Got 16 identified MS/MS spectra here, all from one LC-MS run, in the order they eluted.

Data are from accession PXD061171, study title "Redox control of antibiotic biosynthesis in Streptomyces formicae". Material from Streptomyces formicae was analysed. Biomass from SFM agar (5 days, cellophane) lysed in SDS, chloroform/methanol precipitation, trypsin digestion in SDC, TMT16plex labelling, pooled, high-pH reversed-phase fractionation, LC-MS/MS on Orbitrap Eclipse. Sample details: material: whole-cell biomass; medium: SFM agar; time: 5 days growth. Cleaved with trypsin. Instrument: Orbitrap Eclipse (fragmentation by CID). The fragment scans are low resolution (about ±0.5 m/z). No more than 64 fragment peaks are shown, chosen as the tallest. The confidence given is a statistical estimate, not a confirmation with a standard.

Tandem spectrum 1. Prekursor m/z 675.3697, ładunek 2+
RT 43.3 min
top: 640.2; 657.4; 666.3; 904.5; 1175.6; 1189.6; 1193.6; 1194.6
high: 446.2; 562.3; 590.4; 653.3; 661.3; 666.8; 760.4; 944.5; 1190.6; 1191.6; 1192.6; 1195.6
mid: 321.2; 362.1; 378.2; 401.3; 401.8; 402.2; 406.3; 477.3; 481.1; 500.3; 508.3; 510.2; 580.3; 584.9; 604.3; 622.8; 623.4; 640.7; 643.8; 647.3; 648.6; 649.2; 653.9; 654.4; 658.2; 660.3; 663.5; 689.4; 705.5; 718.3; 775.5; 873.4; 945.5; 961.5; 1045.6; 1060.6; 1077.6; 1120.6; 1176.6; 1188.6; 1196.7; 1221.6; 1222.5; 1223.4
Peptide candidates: {"[+304.2071]-TAIAGGEGVDR": 0.99}
Peak labels:
446.2 → y_4+
689.4 → y_7+
760.4 → y_8+
873.4 → y_9+
944.5 → y_10+
406.3 → b_1+
477.3 → b_2+
590.4 → b_3+
661.3 → b_4+
718.3 → b_5+
775.5 → b_6+
904.5 → b_7+
961.5 → b_8+
1060.6 → b_9+
1175.6 → b_10+
378.2 → a_1+
562.3 → a_3+
666.3 → prec-H2O++
945.5 → y_10+ isotope
1176.6 → b_10+ isotope

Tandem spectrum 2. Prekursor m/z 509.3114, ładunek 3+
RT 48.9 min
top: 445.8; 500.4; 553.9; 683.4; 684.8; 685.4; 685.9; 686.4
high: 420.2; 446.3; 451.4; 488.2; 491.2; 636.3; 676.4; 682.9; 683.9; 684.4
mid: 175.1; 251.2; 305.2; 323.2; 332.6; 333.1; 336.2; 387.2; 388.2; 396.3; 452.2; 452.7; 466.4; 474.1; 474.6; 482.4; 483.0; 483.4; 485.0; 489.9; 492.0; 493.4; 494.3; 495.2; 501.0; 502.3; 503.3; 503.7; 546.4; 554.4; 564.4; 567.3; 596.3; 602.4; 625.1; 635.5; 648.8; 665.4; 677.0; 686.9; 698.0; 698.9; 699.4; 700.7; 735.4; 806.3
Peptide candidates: {"[+304.2071]-DSEVALK[+304.2071]R": 0.90}
Peak labels:
175.1 → y_1+
396.3 → y_4++
445.8 → y_5++
553.9 → y_7++
420.2 → b_1+
636.3 → b_3+
735.4 → b_4+
806.3 → b_5+
676.4 → b_7++
451.4 → b_6-H2O++

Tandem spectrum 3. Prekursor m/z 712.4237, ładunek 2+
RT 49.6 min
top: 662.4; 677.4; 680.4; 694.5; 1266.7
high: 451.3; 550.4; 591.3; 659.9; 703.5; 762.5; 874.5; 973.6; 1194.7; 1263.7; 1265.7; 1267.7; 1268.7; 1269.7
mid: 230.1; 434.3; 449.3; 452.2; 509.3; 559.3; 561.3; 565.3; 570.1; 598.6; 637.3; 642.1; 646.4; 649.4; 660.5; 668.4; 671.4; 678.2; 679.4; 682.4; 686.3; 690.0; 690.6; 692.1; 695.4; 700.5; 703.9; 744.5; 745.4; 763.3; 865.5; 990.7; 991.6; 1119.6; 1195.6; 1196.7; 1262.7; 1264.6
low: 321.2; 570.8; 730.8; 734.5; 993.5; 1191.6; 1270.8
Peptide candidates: {"[+304.2071]-EGGTIPNK[+304.2071]": 0.99}
Peak labels:
451.3 → y_1+
565.3 → y_2+
662.4 → y_3+
990.7 → y_7+
434.3 → b_1+
649.4 → b_4+
762.5 → b_5+
973.6 → b_7+
744.5 → b_5-H2O+
734.5 → a_5+
703.5 → prec-H2O++
452.2 → y_1+ isotope
763.3 → b_5+ isotope
991.6 → y_7+ isotope

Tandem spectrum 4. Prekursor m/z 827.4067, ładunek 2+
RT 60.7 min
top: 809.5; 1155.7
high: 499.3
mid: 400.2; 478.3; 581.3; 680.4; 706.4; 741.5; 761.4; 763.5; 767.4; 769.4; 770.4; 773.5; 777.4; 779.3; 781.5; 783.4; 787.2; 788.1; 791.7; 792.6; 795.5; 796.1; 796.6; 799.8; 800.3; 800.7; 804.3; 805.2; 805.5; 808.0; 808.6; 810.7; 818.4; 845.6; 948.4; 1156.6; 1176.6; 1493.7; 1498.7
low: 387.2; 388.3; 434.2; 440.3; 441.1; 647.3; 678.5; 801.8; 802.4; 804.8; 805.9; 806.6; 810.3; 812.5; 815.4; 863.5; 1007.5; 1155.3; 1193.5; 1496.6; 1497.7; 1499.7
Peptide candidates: {"[+304.2071]-GVADADDIDTAMR": 0.90}
Peak labels:
478.3 → y_4+
706.4 → y_6+
1007.5 → y_9+
1193.5 → y_11+
647.3 → b_4+
948.4 → b_7+
1176.6 → b_9+
804.3 → y_7-NH3+
815.4 → b_6-H2O+
818.4 → prec-H2O++

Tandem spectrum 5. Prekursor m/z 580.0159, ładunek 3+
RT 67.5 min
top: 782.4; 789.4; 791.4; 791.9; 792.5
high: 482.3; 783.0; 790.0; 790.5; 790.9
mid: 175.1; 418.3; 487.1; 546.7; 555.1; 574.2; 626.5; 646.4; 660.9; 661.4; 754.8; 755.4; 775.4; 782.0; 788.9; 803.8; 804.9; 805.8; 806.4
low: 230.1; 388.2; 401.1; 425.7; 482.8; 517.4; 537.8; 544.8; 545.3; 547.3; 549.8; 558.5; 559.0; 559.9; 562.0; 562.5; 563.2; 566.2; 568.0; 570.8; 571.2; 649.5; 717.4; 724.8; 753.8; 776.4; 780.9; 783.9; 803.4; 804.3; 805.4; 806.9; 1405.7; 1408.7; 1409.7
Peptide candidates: {"[+304.2071]-LVEELK[+304.2071]QDR": 0.90}
Peak labels:
175.1 → y_1+
482.3 → y_5++
546.7 → y_6++
418.3 → b_1+
517.4 → b_2+
646.4 → b_3+
775.4 → b_4+
724.8 → b_7++
782.4 → b_8++
660.9 → b_6++ or y_8++
574.2 → prec-H2O+++
776.4 → b_4+ isotope

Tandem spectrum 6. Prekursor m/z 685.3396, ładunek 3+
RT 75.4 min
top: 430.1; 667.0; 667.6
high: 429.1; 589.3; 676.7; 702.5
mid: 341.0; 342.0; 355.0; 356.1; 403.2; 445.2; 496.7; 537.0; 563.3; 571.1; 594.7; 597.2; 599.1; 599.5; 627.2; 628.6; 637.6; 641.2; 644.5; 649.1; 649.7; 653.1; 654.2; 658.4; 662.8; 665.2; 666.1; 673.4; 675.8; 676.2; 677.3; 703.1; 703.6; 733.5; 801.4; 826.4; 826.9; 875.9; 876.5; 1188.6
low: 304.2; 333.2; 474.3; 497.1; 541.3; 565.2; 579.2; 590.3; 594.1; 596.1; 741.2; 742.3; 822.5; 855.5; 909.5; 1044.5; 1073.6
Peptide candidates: {"[+304.2071]-C[+57.0215]ELDSTDQVLDAVER": 0.90}
Peak labels:
304.2 → y_2+
403.2 → y_3+
474.3 → y_4+
589.3 → y_5+
702.5 → y_6+
801.4 → y_7+
1044.5 → y_9+
822.5 → b_4+
909.5 → b_5+
563.3 → b_7++
627.2 → b_8++
676.7 → b_9++
733.5 → b_10++
826.4 → b_12++
875.9 → b_13++
590.3 → y_5+ isotope

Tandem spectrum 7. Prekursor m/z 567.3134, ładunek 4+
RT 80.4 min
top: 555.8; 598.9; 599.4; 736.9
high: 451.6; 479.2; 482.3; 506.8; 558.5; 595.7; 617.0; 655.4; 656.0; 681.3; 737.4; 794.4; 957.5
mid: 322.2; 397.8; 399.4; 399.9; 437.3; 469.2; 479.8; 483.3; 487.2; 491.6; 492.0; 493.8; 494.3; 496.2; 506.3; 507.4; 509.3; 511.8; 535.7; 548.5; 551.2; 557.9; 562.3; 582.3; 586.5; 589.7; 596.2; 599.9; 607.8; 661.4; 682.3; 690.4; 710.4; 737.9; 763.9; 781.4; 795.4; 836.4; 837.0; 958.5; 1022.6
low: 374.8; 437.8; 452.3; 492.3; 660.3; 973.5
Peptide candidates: {"[+304.2071]-GFDGLYLPEHTHIPLPR": 0.99}
Peak labels:
482.3 → y_4+
598.9 → y_10++
399.9 → y_10+++
655.4 → y_11++
437.3 → y_11+++
736.9 → y_12++
548.5 → y_14+++
509.3 → b_2+
681.3 → b_4+
794.4 → b_5+
957.5 → b_6+
836.4 → b_12++
483.3 → y_4+ isotope
682.3 → b_4+ isotope
795.4 → b_5+ isotope
958.5 → b_6+ isotope

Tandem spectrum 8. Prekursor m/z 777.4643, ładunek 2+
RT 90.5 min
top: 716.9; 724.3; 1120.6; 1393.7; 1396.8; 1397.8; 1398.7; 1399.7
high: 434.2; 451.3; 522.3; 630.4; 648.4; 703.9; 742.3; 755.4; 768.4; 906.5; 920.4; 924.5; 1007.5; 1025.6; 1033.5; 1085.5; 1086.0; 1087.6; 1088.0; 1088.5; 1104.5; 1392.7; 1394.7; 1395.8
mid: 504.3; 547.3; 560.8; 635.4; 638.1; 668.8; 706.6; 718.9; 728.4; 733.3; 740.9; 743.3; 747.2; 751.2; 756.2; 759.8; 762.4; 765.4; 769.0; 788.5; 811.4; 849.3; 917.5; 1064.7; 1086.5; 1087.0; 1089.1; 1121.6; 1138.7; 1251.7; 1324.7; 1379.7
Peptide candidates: {"[+304.2071]-ELTYLTLLQR": 0.99}
Peak labels:
906.5 → y_7+
1007.5 → y_8+
504.3 → y_8++
1120.6 → y_9+
560.8 → y_9++
434.2 → b_1+
547.3 → b_2+
648.4 → b_3+
811.4 → b_4+
924.5 → b_5+
1025.6 → b_6+
1138.7 → b_7+
1251.7 → b_8+
1379.7 → b_9+
630.4 → y_5+ or b_3-H2O+
768.4 → prec-H2O++
1121.6 → y_9+ isotope

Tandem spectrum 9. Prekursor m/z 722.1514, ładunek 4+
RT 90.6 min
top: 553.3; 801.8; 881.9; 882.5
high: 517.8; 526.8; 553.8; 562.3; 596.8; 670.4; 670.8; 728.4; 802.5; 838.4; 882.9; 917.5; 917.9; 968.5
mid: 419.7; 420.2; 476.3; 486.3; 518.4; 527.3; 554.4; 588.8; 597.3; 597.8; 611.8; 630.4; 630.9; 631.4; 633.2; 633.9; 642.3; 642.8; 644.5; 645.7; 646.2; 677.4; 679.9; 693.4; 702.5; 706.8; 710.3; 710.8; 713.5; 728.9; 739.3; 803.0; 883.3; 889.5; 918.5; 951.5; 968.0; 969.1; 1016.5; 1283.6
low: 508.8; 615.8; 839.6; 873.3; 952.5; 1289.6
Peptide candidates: {"[+304.2071]-TAFDVLTAC[+57.0215]FPAGTLSGAPK[+304.2071]PR": 0.99}
Peak labels:
1016.5 → y_7+
508.8 → y_7++
615.8 → y_9++
644.5 → y_10++
679.9 → y_11++
728.4 → y_12++
486.3 → y_12+++
801.8 → y_13++
881.9 → y_14++
917.5 → y_15++
968.5 → y_16++
739.3 → b_4+
838.4 → b_5+
951.5 → b_6+
526.8 → b_7++
1283.6 → b_9+
839.6 → b_5+ isotope
952.5 → b_6+ isotope

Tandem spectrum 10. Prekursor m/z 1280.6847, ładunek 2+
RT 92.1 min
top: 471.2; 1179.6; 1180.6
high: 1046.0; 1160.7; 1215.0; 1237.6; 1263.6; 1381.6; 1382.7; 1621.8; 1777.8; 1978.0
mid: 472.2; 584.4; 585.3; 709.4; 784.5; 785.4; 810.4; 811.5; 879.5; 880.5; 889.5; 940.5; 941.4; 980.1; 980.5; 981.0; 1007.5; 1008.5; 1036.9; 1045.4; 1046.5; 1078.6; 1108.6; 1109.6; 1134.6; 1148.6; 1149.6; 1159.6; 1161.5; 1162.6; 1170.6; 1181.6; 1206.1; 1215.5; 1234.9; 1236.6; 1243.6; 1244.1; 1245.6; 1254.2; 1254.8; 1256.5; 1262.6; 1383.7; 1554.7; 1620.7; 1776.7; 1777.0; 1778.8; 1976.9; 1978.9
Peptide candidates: {"[+304.2071]-FEQGLQTATPDGAGVSIIPAVAGG": 0.90}
Peak labels:
471.2 → y_6+
584.4 → y_7+
784.5 → y_9+
940.5 → y_11+
1381.6 → y_16+
709.4 → b_3+
879.5 → b_5+
1007.5 → b_6+
1108.6 → b_7+
1179.6 → b_8+
1620.7 → b_13+
1976.9 → b_17+
1777.8 → y_20-NH3+
1162.6 → b_8-NH3+
1263.6 → b_9-NH3+
1262.6 → b_9-H2O+ or y_15-H2O+
472.2 → y_6+ isotope
585.3 → y_7+ isotope
785.4 → y_9+ isotope
1008.5 → b_6+ isotope
1180.6 → b_8+ isotope
1778.8 → y_20-NH3+ isotope

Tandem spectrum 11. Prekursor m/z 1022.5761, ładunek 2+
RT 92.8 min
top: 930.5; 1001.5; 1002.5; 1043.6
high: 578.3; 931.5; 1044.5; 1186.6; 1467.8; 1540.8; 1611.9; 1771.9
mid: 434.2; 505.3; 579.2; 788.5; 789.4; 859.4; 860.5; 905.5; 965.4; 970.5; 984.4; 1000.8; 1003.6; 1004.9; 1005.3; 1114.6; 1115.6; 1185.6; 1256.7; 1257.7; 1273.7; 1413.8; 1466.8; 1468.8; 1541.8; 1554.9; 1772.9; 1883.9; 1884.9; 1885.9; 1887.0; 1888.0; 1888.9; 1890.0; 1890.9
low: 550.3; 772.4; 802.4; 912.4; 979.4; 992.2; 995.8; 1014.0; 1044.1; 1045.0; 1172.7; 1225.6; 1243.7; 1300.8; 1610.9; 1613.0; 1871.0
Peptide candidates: {"[+304.2071]-EGSPLAALPPATFEALR": 0.90}
Peak labels:
1001.5 → y_9+
1114.6 → y_10+
1185.6 → y_11+
1256.7 → y_12+
1466.8 → y_14+
1610.9 → y_16+
434.2 → b_1+
578.3 → b_3+
788.5 → b_5+
859.4 → b_6+
930.5 → b_7+
1043.6 → b_8+
984.4 → y_9-NH3+
912.4 → b_7-H2O+
550.3 → a_3+
579.2 → b_3+ isotope
860.5 → b_6+ isotope
931.5 → b_7+ isotope

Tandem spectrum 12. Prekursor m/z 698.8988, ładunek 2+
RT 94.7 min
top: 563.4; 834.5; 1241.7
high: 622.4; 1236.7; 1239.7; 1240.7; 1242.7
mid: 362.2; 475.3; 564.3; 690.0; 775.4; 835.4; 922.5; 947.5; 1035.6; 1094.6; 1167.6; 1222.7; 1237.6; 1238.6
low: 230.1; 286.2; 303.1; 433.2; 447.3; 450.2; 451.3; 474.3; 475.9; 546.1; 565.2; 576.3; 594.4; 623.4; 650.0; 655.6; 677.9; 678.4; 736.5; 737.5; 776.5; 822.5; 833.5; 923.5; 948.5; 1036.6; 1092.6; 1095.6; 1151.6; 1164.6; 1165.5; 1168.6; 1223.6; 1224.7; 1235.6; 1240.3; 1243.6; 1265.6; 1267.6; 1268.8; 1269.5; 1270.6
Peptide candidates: {"[+304.2071]-GIFPDLFGAR": 0.99}
Peak labels:
450.2 → y_4+
563.4 → y_5+
775.4 → y_7+
922.5 → y_8+
1035.6 → y_9+
362.2 → b_1+
475.3 → b_2+
622.4 → b_3+
834.5 → b_5+
947.5 → b_6+
1094.6 → b_7+
1151.6 → b_8+
1222.7 → b_9+
433.2 → y_4-NH3+
447.3 → a_2+
594.4 → a_3+
690.0 → prec-H2O++
564.3 → y_5+ isotope
623.4 → b_3+ isotope
776.5 → y_7+ isotope
835.4 → b_5+ isotope
923.5 → y_8+ isotope
948.5 → b_6+ isotope
1036.6 → y_9+ isotope
1095.6 → b_7+ isotope
1223.6 → b_9+ isotope

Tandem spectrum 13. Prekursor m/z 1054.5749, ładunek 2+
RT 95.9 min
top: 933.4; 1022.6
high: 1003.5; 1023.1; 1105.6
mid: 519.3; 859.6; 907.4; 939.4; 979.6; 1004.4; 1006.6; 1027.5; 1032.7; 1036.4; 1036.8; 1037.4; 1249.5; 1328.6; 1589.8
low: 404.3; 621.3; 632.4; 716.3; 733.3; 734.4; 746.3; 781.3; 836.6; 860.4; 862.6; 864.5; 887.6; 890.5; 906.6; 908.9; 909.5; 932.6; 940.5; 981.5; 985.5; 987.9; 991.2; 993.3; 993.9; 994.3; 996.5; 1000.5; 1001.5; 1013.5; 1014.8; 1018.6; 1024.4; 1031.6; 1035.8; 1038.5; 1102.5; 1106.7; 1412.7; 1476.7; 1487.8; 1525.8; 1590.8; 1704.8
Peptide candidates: {"[+304.2071]-VDLGGLFVPGVEGM[+15.9949]ELR": 0.99}
Peak labels:
621.3 → y_5+
1003.5 → y_9+
1102.5 → y_10+
1249.5 → y_11+
1476.7 → y_14+
1589.8 → y_15+
1704.8 → y_16+
404.3 → b_1+
519.3 → b_2+
632.4 → b_3+
746.3 → b_5+
859.6 → b_6+
1006.6 → b_7+
1105.6 → b_8+
1487.8 → b_12+
733.3 → y_6-NH3+
985.5 → y_9-H2O+
860.4 → b_6+ isotope
1004.4 → y_9+ isotope
1106.7 → b_8+ isotope
1590.8 → y_15+ isotope

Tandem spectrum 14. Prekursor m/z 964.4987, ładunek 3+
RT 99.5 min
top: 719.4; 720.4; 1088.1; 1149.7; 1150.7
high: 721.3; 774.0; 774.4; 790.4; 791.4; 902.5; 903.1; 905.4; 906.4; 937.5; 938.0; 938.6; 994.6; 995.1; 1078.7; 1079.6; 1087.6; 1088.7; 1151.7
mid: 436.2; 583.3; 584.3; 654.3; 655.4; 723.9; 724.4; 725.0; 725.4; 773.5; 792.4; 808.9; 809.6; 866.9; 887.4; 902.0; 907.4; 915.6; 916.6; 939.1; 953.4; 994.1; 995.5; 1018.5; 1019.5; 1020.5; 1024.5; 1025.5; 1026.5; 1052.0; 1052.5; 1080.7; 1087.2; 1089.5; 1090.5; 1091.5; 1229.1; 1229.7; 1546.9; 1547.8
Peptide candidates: {"[+304.2071]-LLIGDVYAPEAVADAALDAPDATC[+57.0215]R": 0.90}
Peak labels:
436.2 → y_3+
719.4 → y_6+
790.4 → y_7+
905.4 → y_8+
1018.5 → y_9+
1089.5 → y_10+
915.6 → b_6+
1078.7 → b_7+
1149.7 → b_8+
773.5 → b_12++
808.9 → b_13++
866.9 → b_14++
902.0 → b_15++
937.5 → b_16++
994.6 → b_17++
1052.0 → b_18++
887.4 → y_8-H2O+
1087.2 → b_19++ or y_21-H2O++
906.4 → y_8+ isotope

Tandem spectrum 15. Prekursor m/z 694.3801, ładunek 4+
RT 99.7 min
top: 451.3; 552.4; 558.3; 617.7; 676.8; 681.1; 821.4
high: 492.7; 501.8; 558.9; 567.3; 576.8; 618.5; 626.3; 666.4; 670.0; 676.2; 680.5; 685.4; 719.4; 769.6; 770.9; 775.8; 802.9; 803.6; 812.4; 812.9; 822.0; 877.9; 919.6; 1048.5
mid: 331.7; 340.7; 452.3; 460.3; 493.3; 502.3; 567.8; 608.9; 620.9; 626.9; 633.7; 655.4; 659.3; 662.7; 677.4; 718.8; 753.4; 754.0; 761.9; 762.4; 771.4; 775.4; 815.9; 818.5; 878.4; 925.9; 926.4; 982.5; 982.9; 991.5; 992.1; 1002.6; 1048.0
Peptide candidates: {"[+304.2071]-ELGDVTTLTDSSVMDLIQTK[+304.2071]": 0.99}
Peak labels:
451.3 → y_1+
552.4 → y_2+
680.5 → y_3+
340.7 → y_3++
576.8 → y_7++
770.9 → y_11++
821.4 → y_12++
719.4 → b_4+
818.5 → b_5+
718.8 → b_11++
991.5 → b_16++
1048.0 → b_17++
1002.6 → b_7-H2O+
812.4 → b_13++ or y_12-H2O++
877.9 → y_13++ or b_14++
919.6 → b_6+ or y_14-H2O++
452.3 → y_1+ isotope

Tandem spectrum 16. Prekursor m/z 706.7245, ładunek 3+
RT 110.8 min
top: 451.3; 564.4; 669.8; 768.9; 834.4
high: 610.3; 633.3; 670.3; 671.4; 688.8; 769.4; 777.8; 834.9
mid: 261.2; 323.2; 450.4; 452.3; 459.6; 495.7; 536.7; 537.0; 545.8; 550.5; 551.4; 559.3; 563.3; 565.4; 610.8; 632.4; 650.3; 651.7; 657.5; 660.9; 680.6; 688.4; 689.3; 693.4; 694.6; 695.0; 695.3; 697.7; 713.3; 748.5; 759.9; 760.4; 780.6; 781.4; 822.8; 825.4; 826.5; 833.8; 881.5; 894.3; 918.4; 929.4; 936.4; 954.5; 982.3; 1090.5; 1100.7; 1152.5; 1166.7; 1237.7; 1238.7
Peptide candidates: {"[+304.2071]-GLEAGGEATFTSELK[+304.2071]": 0.99}
Peak labels:
451.3 → y_1+
564.4 → y_2+
693.4 → y_3+
780.6 → y_4+
881.5 → y_5+
822.8 → y_13++
918.4 → b_7+
459.6 → b_7++
495.7 → b_8++
1090.5 → b_9+
545.8 → b_9++
1237.7 → b_10+
669.8 → b_11++
777.8 → b_13++
834.4 → b_14++
536.7 → b_9-H2O++
610.3 → b_10-H2O++
660.9 → b_11-H2O++
768.9 → b_13-H2O++
825.4 → b_14-H2O++
452.3 → y_1+ isotope
781.4 → y_4+ isotope
1238.7 → b_10+ isotope